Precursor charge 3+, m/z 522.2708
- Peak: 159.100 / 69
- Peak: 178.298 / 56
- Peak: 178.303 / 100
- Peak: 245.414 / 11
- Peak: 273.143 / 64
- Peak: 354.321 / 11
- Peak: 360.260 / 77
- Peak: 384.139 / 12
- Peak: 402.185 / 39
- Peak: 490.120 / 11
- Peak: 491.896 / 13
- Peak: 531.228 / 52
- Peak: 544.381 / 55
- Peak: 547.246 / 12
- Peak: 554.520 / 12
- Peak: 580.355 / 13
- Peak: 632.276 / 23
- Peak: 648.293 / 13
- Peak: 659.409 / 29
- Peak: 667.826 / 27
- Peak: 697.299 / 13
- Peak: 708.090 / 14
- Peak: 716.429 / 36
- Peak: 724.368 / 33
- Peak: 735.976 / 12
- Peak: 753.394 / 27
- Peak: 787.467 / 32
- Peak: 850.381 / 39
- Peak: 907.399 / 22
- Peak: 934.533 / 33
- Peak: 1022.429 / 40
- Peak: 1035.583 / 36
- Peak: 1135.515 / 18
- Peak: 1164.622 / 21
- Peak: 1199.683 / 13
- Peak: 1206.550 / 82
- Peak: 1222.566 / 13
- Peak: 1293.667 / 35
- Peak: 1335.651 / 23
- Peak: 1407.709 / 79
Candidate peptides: {"TIKALDGAFTEENR": "99%"}
Formula: C67H109N19O24; Calculated mass: 1563.7893 Da; Precursor error: +0.8 ppm; Stretches of unproven order: none
Labelled peaks:
547.246,y4
648.293,y5
1222.566,y11
159.100,z1
273.143,z2
402.185,z3
531.228,z4
632.276,z5
850.381,z7
907.399,z8
1022.429,z9
1135.515,z10
1206.550,z11
667.826,z12^2+
724.368,z13^2+
360.260,c3
544.381,c5
659.409,c6
716.429,c7
787.467,c8
934.533,c9
1035.583,c10
1164.622,c11
1293.667,c12
1407.709,c13
1335.651,z12+1

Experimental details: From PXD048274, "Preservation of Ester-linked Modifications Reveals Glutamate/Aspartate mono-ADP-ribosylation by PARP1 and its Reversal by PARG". The sample is from Homo sapiens. The sample: strain: U2OS; material: cells; genotype: HPF1 knockout; treatment: hydrogen peroxide; dose: 2 mM; time: 10 min; extract: nuclear soluble fraction, mono-ADP-ribose peptide enrichment. Peptides were produced with trypsin as the protease. Instrument: Orbitrap Fusion Lumos, ETD.